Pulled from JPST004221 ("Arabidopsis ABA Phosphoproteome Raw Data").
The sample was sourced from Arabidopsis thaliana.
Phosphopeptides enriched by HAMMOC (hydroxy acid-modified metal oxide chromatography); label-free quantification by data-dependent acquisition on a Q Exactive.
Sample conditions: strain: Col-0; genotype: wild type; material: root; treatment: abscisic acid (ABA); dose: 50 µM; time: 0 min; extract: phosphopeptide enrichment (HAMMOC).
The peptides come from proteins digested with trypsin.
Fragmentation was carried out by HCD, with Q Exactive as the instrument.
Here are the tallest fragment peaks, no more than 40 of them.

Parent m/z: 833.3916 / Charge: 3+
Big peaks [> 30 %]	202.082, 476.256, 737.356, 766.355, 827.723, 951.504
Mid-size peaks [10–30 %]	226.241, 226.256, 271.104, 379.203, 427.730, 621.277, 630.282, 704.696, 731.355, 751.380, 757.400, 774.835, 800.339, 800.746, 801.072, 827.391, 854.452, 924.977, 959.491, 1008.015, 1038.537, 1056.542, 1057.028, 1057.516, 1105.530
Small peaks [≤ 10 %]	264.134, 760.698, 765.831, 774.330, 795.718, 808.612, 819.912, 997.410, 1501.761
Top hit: NSSPPS(ph)PLHPAASHSPPPPQPYR
Probability: 0.99
Could also be: none
Molecular formula: C108H161N32O35P
Monoisotopic mass: 2497.1540 Da
Share of listed intensity explained: 71%
Backbone bonds with an ion: 9 of 22
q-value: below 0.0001
Precursor neutral mass: 2497.153 Da
Stretches of unproven order: N1-S2, P4-S6, P7-L8, P10-H14, P18-R23
Annotated peaks: b(2) at 202.08; b(3)-H2O at 271.10; y(6)++ at 379.20; y(7)++ at 427.73; y(8)++ at 476.26; y(20)+++ at 737.36; y(14)++ at 751.38; y(6) at 757.40; b(15)++ at 774.33; b(15)++ 13C at 774.84; y(15)++ at 819.91; prec-H2O+++ at 827.39; prec-NH3+++ at 827.72; y(7) at 854.45; y(17)++ at 924.98; y(8) at 951.50; y(18)-H3PO4++ at 959.49; b(9) at 997.41; y(19)-H3PO4++ at 1008.02; y(9) at 1038.54; y(20)-H3PO4++ at 1056.54; y(20)++ at 1105.53; y(14) at 1501.76